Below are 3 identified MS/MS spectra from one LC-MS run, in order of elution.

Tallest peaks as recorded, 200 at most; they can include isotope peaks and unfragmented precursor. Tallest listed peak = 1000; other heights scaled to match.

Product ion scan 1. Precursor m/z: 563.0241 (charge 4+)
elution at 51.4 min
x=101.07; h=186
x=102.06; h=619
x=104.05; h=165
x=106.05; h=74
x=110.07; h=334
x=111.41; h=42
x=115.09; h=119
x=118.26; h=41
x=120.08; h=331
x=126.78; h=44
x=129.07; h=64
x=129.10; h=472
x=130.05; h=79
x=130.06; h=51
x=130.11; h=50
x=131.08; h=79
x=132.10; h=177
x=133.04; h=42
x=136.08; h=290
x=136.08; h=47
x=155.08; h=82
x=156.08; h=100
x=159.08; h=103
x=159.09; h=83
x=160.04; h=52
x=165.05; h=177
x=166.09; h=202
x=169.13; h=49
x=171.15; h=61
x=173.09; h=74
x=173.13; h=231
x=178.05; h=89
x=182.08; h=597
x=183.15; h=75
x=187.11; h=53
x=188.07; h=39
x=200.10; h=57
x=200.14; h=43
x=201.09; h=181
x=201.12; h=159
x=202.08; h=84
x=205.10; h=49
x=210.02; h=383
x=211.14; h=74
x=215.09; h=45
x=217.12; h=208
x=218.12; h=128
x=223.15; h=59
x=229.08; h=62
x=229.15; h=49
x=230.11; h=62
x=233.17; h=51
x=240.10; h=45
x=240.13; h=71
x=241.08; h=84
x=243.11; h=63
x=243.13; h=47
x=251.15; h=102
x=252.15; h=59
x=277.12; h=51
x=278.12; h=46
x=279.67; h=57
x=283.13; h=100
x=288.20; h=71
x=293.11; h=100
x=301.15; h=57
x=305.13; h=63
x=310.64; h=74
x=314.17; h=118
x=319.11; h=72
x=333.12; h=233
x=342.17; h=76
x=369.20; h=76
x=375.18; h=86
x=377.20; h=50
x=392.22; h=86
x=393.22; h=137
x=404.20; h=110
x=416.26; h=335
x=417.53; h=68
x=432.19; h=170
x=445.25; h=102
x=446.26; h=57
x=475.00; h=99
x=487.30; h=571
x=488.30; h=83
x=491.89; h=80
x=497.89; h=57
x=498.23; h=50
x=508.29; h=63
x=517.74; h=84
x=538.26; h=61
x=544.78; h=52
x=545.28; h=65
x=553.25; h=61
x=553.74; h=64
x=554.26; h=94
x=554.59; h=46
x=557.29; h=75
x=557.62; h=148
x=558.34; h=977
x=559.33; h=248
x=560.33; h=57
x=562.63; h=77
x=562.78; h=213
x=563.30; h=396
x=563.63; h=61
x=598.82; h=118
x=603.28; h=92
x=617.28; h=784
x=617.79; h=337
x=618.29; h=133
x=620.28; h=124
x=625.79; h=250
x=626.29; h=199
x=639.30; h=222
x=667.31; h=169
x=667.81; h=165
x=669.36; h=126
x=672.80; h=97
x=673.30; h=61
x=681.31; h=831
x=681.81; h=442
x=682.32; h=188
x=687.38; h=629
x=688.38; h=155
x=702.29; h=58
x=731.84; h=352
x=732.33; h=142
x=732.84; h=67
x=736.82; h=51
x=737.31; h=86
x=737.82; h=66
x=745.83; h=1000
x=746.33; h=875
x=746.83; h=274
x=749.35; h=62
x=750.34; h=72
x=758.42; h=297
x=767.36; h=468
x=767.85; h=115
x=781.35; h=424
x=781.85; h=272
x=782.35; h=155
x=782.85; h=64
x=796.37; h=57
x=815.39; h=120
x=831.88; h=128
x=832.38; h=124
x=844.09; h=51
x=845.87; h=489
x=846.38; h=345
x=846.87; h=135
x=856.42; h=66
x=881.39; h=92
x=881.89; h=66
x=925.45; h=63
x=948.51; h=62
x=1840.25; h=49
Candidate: GRYNEEERAQQEAEAAQRL as its M+1 isotope
How sure: 99%
Source protein: Tubulin-folding cofactor B (TBCB, Q99426)
Protein's organism: Homo sapiens
Precursor neutral mass: 2248.067 Da (M+1 peak)
Annotated peaks: b12^2 (745.83), y5 (558.34), b12^2 iso1 (746.33), b11^2 (681.31), b10^2 (617.28), y6 (687.38), immonium E (102.06), y4 (487.30), b14^2 (845.87), b11^2 iso1 (681.81), b13^2 (781.35), b14^2 iso1 (846.38), b10^2 iso1 (617.79), y3 (416.26), y7 (758.42), immonium Y (136.08), b12^2 iso2 (746.83), b13^2 iso1 (781.85), b11^2 iso2 (682.32), immonium Q (101.07), internal-EA (201.09), y1 (132.10), y6 iso1 (688.38), b13^2 iso2 (782.35), b10^2 iso2 (618.29), y6-H2O (669.36), b5 (620.28), b11-NH3^2 (672.80), b15^2 (881.39), b8^2 (517.74), y4 iso1 (488.30), internal-EA-CO (173.09), b5^2 (310.64), y2 (288.20), b15^2 iso1 (881.89), b13^2 iso3 (782.85), b11-NH3^2 iso1 (673.30), b9^2 (553.25), internal-AQ (200.10), y5^2 (279.67), b3 (377.20)

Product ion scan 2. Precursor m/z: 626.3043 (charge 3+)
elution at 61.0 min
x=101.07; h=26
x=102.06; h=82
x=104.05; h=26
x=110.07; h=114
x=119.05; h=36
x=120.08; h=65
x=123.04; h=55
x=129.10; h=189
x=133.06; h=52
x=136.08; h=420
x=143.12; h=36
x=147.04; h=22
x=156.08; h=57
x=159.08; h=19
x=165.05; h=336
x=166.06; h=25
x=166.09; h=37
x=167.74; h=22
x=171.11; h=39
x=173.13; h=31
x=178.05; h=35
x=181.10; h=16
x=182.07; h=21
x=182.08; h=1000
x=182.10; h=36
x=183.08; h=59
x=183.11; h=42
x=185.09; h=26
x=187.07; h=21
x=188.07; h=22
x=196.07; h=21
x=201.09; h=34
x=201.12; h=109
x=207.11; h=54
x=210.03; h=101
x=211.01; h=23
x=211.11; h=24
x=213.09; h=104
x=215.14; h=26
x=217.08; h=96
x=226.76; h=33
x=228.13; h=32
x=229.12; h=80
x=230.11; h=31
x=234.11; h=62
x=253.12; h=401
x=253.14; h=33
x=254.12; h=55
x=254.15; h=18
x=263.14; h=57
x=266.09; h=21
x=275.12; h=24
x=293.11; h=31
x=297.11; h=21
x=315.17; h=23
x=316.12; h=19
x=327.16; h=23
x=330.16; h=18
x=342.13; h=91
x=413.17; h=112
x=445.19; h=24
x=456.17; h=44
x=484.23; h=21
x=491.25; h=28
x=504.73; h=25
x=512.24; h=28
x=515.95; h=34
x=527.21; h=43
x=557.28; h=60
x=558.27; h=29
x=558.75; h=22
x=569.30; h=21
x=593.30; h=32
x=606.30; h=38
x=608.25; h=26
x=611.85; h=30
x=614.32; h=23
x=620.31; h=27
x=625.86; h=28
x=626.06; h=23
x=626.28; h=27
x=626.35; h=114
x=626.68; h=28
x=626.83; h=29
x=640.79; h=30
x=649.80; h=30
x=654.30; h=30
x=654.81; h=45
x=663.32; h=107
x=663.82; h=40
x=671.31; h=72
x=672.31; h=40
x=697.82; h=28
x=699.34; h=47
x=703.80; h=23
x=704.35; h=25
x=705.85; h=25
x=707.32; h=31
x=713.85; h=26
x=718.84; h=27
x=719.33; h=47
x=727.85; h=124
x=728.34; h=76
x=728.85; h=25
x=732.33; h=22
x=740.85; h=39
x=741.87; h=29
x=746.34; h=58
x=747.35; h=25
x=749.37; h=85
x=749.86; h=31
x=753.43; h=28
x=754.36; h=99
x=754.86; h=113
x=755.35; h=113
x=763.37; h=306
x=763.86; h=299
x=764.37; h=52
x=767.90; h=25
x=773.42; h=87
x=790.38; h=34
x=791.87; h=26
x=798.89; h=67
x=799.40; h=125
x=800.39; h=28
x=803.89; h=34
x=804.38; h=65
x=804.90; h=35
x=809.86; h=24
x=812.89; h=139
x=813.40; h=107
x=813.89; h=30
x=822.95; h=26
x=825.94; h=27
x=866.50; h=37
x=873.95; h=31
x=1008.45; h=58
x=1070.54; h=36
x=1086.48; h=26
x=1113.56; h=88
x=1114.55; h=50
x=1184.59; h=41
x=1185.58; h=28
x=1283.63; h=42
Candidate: N(+0.98)GRDLNKSINPDEAVAY
How sure: 90%
Precursor neutral mass: 1875.891 Da
Annotated peaks: y1 (182.08), immonium Y (136.08), y2 (253.12), b14^2 (763.37), b14^2 iso1 (763.86), b15^2 (812.89), b7 (799.40), b13^2 (727.85), b14-NH3^2 (754.86), internal-PDEA (413.17), internal-SI (201.12), b12^2 (663.32), b15^2 iso1 (813.40), internal-PD (213.09), b14-H2O^2 (754.36), internal-PDE (342.13), b10 (1113.56), immonium E (102.06), internal-DL (229.12), b6 (671.31), b15-NH3^2 (804.38), y1 iso1 (183.08), y7-H2O (746.34), b3-H2O^2 (156.08), y2 iso1 (254.12), b14^2 iso2 (764.37), b13-NH3^2 (719.33), b12-NH3^2 (654.81), internal-NPDE (456.17), internal-SI-H2O (183.11), b12^2 iso1 (663.82), internal-AV (171.11), internal-AV-CO (143.12), internal-EA (201.09), b15-H2O^2 (803.89), internal-LN (228.13), internal-SI-CO (173.13), internal-PDEAV (512.24), b13-H2O^2 (718.84), p-H2O^3 (620.31), internal-PD-CO (185.09), y7-H2O iso1 (747.35), internal-SIN (315.17), internal-DEA (316.12)

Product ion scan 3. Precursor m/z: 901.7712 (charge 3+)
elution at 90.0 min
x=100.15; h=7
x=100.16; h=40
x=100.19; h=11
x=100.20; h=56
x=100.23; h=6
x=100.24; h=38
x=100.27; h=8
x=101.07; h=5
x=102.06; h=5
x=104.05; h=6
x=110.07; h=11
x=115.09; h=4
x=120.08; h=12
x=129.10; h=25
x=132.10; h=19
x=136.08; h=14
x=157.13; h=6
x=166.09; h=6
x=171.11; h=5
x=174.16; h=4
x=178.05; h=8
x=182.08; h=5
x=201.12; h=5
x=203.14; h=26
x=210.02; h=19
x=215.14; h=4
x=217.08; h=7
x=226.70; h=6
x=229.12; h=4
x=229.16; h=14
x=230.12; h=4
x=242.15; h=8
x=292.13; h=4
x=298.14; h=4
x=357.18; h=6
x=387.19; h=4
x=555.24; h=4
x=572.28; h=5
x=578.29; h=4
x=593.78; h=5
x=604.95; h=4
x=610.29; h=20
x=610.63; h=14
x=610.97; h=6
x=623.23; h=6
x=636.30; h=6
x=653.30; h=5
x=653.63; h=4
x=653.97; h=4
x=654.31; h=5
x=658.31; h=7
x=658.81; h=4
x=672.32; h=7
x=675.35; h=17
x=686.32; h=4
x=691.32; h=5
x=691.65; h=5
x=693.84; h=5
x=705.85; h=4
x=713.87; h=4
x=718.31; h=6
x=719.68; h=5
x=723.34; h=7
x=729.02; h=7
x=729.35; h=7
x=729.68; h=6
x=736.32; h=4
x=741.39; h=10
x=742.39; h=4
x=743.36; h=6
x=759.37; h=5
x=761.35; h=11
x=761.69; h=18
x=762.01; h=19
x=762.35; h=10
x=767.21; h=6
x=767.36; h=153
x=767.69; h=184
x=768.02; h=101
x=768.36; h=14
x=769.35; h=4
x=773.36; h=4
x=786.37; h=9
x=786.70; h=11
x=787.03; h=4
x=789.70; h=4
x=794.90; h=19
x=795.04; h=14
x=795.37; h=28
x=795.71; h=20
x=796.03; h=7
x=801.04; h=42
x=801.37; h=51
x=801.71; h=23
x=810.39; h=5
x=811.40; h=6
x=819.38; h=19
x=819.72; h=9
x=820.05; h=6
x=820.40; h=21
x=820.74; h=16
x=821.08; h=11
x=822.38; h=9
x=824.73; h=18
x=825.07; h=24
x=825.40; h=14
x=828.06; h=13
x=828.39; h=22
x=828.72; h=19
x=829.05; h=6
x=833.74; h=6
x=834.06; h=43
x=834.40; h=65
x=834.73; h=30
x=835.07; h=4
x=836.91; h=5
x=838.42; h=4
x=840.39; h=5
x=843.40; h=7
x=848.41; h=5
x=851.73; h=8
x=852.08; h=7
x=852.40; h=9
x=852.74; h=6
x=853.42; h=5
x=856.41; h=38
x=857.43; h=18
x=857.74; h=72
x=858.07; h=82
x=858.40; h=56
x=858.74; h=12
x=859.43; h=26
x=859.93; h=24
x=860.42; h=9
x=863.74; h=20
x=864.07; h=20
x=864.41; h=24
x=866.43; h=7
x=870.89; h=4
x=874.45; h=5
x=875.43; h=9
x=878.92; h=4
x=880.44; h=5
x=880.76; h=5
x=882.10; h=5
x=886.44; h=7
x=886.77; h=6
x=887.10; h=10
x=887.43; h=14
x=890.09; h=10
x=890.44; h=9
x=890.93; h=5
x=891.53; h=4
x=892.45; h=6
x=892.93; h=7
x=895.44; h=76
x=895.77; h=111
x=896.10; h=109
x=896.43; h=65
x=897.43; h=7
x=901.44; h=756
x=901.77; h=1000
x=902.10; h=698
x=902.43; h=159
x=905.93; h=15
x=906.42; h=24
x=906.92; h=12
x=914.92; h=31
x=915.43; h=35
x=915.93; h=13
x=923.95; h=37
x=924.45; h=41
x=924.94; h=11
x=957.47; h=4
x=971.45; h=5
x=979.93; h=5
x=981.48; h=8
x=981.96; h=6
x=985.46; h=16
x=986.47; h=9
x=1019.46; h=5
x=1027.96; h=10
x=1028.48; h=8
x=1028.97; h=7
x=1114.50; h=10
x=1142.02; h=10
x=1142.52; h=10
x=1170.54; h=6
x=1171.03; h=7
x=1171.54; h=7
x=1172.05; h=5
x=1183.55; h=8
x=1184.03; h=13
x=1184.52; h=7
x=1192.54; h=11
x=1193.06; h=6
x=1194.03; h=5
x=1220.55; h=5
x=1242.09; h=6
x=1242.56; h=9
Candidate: QDRLVEDEERRWTDENIDTVAL as its M+1 isotope
How sure: 90%
Source protein: Cytoplasmic dynein 1 heavy chain 1 (DYNC1H1, Q14204)
Protein's organism: Homo sapiens
Precursor neutral mass: 2702.292 Da (M+1 peak)
Annotated peaks: p^3 iso1 (901.77), p^3 (901.44), p^3 iso2 (902.10), p^3 iso3 (902.43), p-H2O^3 iso1 (895.77), p-H2O^3 iso2 (896.10), p-H2O^3 (895.44), p-H2O^3 iso3 (896.43), y15^2 iso1 (924.45), b7 (856.41), y15^2 (923.95), b14^2 iso1 (915.43), b14^2 (914.92), y2 (203.14), y14^2 (859.43), b14-NH3^2 (906.42), y14^2 iso1 (859.93), y20^3 (820.40), y1 (132.10), y13^2 (794.90), b7 iso1 (857.43), y20^3 iso1 (820.74), b8 (985.46), b14-H2O^2 (905.93), b14^2 iso2 (915.93), y21^3 (858.74), b14-NH3^2 iso1 (906.92), b19-NH3^2 (1192.54), b9 (1114.50), b16-NH3^2 (1027.96), b6 (741.39), b18-NH3^2 (1142.02), b18-NH3^2 iso1 (1142.52), b8 iso1 (986.47), internal-ENI (357.18), immonium E (102.06), a1 (101.07), b13-H2O^2 (848.41), y8 (874.45), a8 (957.47), internal-DTVA (387.19), b6 iso1 (742.39)

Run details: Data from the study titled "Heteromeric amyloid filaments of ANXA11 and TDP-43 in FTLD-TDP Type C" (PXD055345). Sample organism: Homo sapiens. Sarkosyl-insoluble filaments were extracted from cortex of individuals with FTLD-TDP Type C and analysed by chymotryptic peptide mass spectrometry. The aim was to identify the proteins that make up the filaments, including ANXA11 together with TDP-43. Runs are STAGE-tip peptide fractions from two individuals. Experimental condition: material: prefrontal cortex, sarkosyl-insoluble filament extract; clinical group: FTLD-TDP type C; extract: sarkosyl-insoluble, chymotrypsin digest; fraction: 1. Digestion: chymotrypsin. Instrument and fragmentation method: Q Exactive Plus, HCD.